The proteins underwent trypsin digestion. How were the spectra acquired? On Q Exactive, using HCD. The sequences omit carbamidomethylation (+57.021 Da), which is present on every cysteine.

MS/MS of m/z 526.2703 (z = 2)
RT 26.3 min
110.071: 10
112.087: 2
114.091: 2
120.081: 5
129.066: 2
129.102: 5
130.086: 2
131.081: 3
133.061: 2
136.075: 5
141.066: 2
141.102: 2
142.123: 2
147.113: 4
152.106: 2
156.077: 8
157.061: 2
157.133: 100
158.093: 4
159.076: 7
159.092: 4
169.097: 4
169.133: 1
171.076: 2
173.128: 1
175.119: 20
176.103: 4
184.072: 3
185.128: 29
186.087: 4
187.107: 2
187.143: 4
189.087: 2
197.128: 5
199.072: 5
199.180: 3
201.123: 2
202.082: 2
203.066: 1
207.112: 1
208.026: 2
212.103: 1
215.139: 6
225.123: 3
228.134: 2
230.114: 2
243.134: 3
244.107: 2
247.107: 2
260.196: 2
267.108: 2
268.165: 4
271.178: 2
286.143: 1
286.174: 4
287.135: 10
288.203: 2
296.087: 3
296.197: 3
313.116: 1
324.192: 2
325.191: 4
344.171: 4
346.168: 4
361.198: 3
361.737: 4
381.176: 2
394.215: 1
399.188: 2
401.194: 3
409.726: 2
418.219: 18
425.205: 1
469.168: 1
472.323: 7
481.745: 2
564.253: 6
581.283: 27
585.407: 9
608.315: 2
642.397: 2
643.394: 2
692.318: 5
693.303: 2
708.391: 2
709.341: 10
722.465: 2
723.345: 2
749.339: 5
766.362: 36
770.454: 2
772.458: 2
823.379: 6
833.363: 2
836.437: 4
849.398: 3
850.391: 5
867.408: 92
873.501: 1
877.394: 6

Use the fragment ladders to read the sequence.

The 2+ precursor at m/z 526.2703 corresponds to a neutral mass of 1050.526 Da.

Series: y; read from: C-terminus; start: water plus a proton (19.018):
y1 175.119: +156.101 = R
y2 361.198: +186.079 = W
y3 418.219: +57.021 = G
y4 581.283: +163.064 = Y
y5 709.341: +128.058 = Q
y6 766.362: +57.021 = G
y7 867.408: +101.046 = T
What remains between the final y ion and the whole peptide (MH+)? 184.13 = perhaps A + L/I (order unknown)

Series: b; read from: N-terminus; start: a proton (1.007):
b2 185.128: +184.121 = perhaps A + L/I (order unknown)
b3 286.174: +101.046 = T

From these steps alone: <184.121>TGQYGWR.

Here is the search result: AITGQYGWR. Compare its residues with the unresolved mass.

The gap of 184.121 is AI, calculated 184.121.
Calculated mass 1050.525 Da; observed 1050.526 Da.

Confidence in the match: 99%
Annotated peaks:
imm R-NH3: 112.087
int(TG-CO): 131.081
imm Y: 136.075
int(TG-H2O): 141.066
a2+: 157.133
y1-NH3+: 158.093
int(TG): 159.076
imm W: 159.092
y1+: 175.119
b2+: 185.128
int(GQ): 186.087
int(IT-CO): 187.143
int(IT-H2O): 197.128
int(IT): 215.139
int(GW): 244.107
b3-H2O+: 268.165
b3+: 286.174
int(TGQ): 287.135
y2-NH3+: 344.171
y2+: 361.198
y3-NH3+: 401.194
y3+: 418.219
y7-H2O++: 425.205
y8-H2O++: 481.745
y4-NH3+: 564.253
y4+: 581.283
y5-NH3+: 692.318
y5+: 709.341
y6-NH3+: 749.339
y6+: 766.362
y7-H2O+: 849.398
y7+: 867.408